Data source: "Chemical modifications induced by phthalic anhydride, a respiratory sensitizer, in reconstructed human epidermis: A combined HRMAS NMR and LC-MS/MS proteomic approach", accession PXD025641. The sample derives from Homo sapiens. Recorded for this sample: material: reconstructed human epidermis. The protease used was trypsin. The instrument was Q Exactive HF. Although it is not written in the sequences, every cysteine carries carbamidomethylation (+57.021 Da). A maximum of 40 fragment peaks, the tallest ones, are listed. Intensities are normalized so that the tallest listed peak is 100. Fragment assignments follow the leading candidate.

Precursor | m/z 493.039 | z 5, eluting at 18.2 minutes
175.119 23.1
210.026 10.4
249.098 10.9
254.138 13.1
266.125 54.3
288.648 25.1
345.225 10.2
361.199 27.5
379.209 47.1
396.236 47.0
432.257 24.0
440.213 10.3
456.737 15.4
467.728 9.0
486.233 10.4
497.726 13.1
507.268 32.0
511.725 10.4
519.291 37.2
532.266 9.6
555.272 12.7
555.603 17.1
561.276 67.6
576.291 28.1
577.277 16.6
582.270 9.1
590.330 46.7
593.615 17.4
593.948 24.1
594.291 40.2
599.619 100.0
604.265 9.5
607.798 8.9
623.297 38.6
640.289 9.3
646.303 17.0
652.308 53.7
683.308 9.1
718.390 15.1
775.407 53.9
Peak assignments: 175.119 is y1+ +R, 345.225 is y3+ +AV, 432.257 is y4+ +S, 519.291 is y5+ +S, 590.330 is y6+ +A, 718.390 is y7+ +Q, 775.407 is y8+ +G, 456.737 is y9++ +H, 607.798 is y13++, 532.266 is y16+++ +SRH, 561.276 is y17+++ +S, 599.619 is y18+++ +D, 623.297 is y19+++ +A, 652.308 is y20+++ +S, 266.125 is b2+ +HQ, 379.209 is b3+ +L, 507.268 is b4+ +Q, 254.138 is b4++, 555.272 is y12-H2O++, 249.098 is b2-NH3+, 361.199 is b3-H2O+, 576.291 is b5-H2O+, 577.277 is b5-NH3+, 288.648 is b5-H2O++
Ranking: {"HQLQSADSSRHSGTGHGQASSAVR": 0.99}
Elemental formula: C97H157N39O37
Theoretical neutral mass: 2460.1603 Da
Bond coverage: 16 of 23
Organism: Homo sapiens
Neutral mass: 2460.159 Da
Order not shown by the fragments: H1-Q2, S9-H11, S12-G15, A22-V23